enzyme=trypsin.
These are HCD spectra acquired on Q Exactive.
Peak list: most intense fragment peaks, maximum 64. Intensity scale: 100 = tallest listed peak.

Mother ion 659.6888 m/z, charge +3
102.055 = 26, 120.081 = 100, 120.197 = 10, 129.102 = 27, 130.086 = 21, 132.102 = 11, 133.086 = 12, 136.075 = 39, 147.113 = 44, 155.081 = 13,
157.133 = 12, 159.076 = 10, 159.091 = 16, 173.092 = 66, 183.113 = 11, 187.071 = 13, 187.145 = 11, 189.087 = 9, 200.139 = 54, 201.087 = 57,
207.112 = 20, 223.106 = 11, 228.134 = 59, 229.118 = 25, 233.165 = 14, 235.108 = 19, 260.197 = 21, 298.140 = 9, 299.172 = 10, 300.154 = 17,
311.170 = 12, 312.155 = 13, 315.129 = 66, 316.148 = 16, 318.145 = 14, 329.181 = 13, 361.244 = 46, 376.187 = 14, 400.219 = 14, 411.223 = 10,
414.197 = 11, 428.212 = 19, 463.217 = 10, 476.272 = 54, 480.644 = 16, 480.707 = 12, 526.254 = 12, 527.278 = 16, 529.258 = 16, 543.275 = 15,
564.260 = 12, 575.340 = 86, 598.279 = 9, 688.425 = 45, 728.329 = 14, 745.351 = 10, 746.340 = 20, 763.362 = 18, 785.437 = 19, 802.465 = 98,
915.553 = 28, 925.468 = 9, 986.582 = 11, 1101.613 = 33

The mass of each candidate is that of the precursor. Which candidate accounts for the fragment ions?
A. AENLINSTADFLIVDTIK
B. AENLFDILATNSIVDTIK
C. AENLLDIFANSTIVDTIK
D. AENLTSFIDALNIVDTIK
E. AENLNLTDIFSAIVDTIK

Best fit: D
b and y ions with a match: 9 for A, 9 for B, 9 for C, 15 for D and 9 for E.

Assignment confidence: 99%
Matched peaks: 120.081 [immonium F]; 802.465 [y7]; 575.340 [y5]; 315.129 [b3]; 173.092 [a2]; 228.134 [int(NL)]; 201.087 [b2]; 200.139 [int(NL-CO)]; 476.272 [y4]; 361.244 [y3]; 688.425 [y6]; 147.113 [y1]; 1101.613 [y10]; 915.553 [y8]; 129.102 [y1-H2O]; 102.055 [immonium E]; 229.118 [int(ID)]; 130.086 [y1-NH3]; 260.197 [y2]; 746.340 [b7-NH3]; 207.112 [int(SF-CO)]; 785.437 [y7-NH3]; 428.212 [b4]; 235.108 [int(SF)]; 763.362 [b7]; 300.154 [int(IDA)]; 529.258 [b5]; 316.148 [int(VDT)]; 376.187 [int(FID)]; 400.219 [a4]; 329.181 [int(NLT)]; 187.071 [int(DA)]; 311.170 [int(NLT-H2O)]; 986.582 [y9]; 414.197 [int(DALN)]; 463.217 [int(SFID)]; 299.172 [int(ALN)]; 745.351 [b7-H2O]; 159.076 [int(DA-CO)]; 298.140 [int(VDT-H2O)]; 189.087 [int(TS)]; 598.279 [b6-H2O]